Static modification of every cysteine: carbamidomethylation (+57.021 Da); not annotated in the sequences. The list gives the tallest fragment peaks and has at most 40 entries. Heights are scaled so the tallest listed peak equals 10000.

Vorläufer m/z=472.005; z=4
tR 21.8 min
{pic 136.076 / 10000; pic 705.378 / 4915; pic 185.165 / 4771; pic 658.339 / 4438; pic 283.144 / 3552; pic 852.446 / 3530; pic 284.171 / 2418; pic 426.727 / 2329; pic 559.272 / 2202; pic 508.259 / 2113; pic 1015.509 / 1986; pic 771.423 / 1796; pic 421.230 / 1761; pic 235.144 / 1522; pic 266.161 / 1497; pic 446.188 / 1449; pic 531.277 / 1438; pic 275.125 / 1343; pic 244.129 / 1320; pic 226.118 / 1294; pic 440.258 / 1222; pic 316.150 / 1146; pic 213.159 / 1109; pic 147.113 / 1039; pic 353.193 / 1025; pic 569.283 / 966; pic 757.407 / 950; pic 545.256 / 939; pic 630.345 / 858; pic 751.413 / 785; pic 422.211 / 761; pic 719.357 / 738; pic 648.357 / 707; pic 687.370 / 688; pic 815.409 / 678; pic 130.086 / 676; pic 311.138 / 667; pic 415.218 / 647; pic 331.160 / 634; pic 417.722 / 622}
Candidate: LVDKSDIVYFGNLHHK 0.99
Molecular formula: C87H133N23O24
Monoisotopic mass: 1883.9894 Da
Intensity explained: 81%
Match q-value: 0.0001
Protein match: Bacterial stress protein (yceC, C7G893)
Neutral mass: 1883.991 Da
Residues whose order the peaks leave open: L1-V2, D3-D6, N12-L13
What each peak is: y1-NH3 130.086, Y immonium 136.076, y1 147.113, a2 185.165, b2 213.159, int. DK 244.129, y2-H2O 266.161, int. HH 275.125, int. YF-CO 283.144, y2 284.171, int. YF 311.138, int. SDI 316.150, int. DKS 331.160, y6++ 353.193, int. SDIV 415.218, y3 421.230, int. GNLH 422.211, y7++ 426.727, int. DKSD 446.188, y8++ 508.259, a6 630.345, y5 648.357, b6 658.339, y6 705.378, b7 771.423, y7 852.446, y8 1015.509

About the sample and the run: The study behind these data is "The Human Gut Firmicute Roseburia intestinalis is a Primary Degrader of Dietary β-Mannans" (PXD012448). Sampled organism(s): Roseburia intestinalis L1-82. Recorded for this sample: strain: L1-82; genome: PRJNA30005; medium: YCFA with 0.5% glucose; time: mid-exponential phase. Proteolytic enzyme: trypsin. The spectra come from Q Exactive, and fragmentation was by HCD.